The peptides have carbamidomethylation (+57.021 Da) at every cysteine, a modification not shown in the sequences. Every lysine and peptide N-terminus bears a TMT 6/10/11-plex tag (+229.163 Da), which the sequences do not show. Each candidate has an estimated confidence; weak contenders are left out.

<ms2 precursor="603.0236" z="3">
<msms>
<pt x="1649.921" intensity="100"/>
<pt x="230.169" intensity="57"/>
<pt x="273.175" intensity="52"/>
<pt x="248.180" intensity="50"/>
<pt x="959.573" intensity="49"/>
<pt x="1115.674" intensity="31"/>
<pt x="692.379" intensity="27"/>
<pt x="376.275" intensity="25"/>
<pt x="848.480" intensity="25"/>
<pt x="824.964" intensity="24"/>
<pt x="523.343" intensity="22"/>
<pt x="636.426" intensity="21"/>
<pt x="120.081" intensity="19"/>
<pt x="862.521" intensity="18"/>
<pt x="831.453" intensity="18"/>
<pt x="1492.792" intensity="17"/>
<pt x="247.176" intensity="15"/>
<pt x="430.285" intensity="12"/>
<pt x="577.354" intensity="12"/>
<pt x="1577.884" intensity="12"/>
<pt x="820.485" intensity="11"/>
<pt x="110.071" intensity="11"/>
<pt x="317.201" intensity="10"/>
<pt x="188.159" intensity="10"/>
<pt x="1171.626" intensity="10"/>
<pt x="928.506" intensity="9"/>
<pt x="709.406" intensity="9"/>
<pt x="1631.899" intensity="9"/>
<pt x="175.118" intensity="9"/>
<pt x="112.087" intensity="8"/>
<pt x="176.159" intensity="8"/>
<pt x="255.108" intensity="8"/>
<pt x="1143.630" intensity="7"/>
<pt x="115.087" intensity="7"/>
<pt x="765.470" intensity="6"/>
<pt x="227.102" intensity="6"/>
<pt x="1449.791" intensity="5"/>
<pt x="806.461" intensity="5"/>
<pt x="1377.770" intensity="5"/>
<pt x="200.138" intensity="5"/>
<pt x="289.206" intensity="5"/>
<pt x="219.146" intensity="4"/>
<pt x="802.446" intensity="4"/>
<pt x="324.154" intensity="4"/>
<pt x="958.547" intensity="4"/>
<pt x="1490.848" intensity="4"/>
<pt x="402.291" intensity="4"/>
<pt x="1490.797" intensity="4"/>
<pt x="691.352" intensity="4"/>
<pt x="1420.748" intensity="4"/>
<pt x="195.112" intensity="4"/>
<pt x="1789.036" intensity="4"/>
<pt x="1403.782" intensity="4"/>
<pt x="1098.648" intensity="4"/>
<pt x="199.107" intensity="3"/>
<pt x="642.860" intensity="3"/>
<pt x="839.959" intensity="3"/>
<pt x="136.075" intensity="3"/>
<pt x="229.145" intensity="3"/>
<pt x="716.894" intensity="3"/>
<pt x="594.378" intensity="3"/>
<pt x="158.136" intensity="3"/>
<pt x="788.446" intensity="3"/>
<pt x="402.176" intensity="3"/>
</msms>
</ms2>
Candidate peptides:
- SLFDRPPELFK (confident, 99%)
Chemical formula: C80[13C]8H137N17[15N]2O21 | Monoisotopic mass: 1806.0446 Da | Share of listed intensity explained: 50% | Backbone bonds with an ion: 10 of 10 | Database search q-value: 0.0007 | Species: Nematostella vectensis | Stretches of unproven order: none
Assignments: 112.087: imm R-NH3, 120.081: imm F, 230.169: cleaved tag, 289.206: a1, 317.201: b1, 324.154: int. PPE, 376.275: y1, 402.291: a2, 430.285: b2, 523.343: y2, 577.354: b3, 636.426: y3, 642.860: b9²⁺, 692.379: b4, 765.470: y4, 820.485: a5, 831.453: b5-NH3, 848.480: b5, 862.521: y5, 928.506: b6-NH3, 959.573: y6, 1098.648: y7-NH3, 1115.674: y7, 1143.630: a8, 1171.626: b8, 1377.770: y9, 1490.848: y10

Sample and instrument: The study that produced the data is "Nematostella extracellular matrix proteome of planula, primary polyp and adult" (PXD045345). This one is from Nematostella vectensis. Sample details: material: decellularized mesoglea (extracellular matrix). Cleaved with trypsin. Note that the instrument was Q Exactive.